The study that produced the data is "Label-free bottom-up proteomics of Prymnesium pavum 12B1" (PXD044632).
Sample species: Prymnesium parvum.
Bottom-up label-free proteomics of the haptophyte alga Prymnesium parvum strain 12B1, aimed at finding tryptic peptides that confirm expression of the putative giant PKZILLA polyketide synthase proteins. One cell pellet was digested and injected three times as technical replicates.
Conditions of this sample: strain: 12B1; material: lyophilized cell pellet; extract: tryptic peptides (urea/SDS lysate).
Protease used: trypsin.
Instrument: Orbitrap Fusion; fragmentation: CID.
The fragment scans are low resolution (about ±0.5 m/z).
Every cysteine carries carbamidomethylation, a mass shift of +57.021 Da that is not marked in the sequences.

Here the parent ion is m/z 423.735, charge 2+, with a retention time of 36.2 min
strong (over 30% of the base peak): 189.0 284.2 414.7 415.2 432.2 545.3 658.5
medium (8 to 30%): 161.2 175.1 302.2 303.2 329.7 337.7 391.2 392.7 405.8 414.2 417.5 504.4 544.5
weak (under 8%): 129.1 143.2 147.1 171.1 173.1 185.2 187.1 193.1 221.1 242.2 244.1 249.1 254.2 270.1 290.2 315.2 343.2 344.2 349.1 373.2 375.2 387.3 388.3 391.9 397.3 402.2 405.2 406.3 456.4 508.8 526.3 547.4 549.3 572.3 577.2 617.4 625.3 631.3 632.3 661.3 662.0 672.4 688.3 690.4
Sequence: TSLLEQR
Estimated confidence: firm
PTMs: none
Explained intensity: 62%
Backbone bonds with an ion: 5 of 6
Organism: Prymnesium parvum
Measured neutral mass: 845.455 Da
Residues whose order the peaks leave open: T1-S2
Matched peaks: {"161.2": "a2", "171.1": "b2-H2O", "175.1": "y1", "189.0": "b2", "284.2": "b3-H2O", "302.2": "b3", "303.2": "y2", "329.7": "y5++", "387.3": "a4", "397.3": "b4-H2O", "414.2": "y3-H2O", "414.7": "precursor-H2O++", "432.2": "y3", "526.3": "b5-H2O", "544.5": "b5", "545.3": "y4", "658.5": "y5", "672.4": "b6"}